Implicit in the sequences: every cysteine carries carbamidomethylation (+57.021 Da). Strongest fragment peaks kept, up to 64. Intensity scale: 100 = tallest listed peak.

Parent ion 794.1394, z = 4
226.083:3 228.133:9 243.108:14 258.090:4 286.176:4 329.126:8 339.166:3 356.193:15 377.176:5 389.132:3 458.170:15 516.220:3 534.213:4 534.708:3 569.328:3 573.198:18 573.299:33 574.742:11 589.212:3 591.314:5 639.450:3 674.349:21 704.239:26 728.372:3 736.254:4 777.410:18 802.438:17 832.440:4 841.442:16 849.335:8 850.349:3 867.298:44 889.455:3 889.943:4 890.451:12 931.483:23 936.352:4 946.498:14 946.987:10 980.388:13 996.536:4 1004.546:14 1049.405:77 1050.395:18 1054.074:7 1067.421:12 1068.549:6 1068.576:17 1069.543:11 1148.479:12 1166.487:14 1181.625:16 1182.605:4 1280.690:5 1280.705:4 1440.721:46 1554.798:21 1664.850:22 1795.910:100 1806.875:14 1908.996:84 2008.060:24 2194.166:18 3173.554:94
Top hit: MPCAEDYLSVVLNQLCVLHEKTPVSDR [98%]
Mods: only the fixed ones
Calculated mass: 3172.5355 Da
Cleavages seen: 20 of 26
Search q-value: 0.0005
Source protein: Albumin (ALB, P02768)
Species: Homo sapiens
Measured neutral mass: 3172.528 Da
Residues the ladder does not order: M1-C3, A4-E5, P23-V24, S25-R27
Ion assignments: y3 (377.176), y5 (573.299), y6 (674.349), y7 (802.438), y8 (931.483), y9 (1068.549), y10 (1181.625), y10++ (591.314), y11 (1280.690), y12 (1440.721), y13++ (777.410), y14++ (841.442), y15 (1795.910), y16 (1908.996), y17 (2008.060), y17++ (1004.546), y18++ (1054.074), y19 (2194.166), b3 (389.132), b5 (589.212), b6 (704.239), b7 (867.298), b8 (980.388), b9 (1067.421), b10 (1166.487), y14-NH3 (1664.850), y14-H2O++ (832.440), y15-H2O++ (889.455), y15-NH3++ (889.943), y16-NH3++ (946.498), b9-H2O (1049.405), b10-H2O (1148.479), prec (3173.554), int(LN) (228.133), int(NQ) (243.108), int(PC) (258.090), int(SVV) (286.176), int(PCA) (329.126), int(LNQ) (356.193), int(PCAE) (458.170), int(NQLC) (516.220), int(PCAED) (573.198)

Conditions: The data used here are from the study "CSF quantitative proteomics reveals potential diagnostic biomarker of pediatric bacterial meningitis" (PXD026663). Organism of origin: Homo sapiens. CSF 50 ul, RapigestSF denaturation, DTT reduction, IAM alkylation, overnight trypsin digestion, desalting; nanoLC (EASY-nLC 1000) Q Exactive Plus, 120 min gradient, DDA HCD. Sample details: material: cerebrospinal fluid. Protease for the digest: trypsin. Processing: isotope clusters collapsed and converted to charge 1; other peaks left as measured.